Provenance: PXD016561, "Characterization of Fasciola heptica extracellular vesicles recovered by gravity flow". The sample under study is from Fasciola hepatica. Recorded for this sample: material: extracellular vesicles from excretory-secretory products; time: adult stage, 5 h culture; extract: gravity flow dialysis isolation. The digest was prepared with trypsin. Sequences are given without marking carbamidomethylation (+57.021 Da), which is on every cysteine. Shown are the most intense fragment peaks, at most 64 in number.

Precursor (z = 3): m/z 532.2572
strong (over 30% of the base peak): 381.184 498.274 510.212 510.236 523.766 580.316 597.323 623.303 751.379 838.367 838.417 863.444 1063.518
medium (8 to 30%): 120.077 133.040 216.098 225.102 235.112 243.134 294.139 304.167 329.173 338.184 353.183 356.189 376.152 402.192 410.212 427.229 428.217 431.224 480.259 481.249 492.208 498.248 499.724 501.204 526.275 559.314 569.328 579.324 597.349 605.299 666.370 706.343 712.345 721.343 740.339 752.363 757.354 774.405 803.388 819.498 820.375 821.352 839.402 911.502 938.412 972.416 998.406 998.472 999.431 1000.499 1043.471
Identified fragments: 381.184 is y3 | 623.303 is y5 | 751.379 is y6 | 499.724 is y8^2 | 356.189 is b3 | 427.229 is b4 | 498.274 is b5 | 757.354 is b7 | 492.208 is y4-18 | 559.314 is y5-64 | 605.299 is y5-18 | 774.405 is y7-64 | 820.375 is y7-18 | 225.102 is b2-18 | 338.184 is b3-18 | 480.259 is b5-18 | 481.249 is b5-17 | 579.324 is b6-18 | 580.316 is b6-17 | 740.339 is b7-17
Peptide call: QNLAAVCSQIESM[Oxidation]K [0.99]
PTMs: oxidation on M13
Explained intensity: 36%
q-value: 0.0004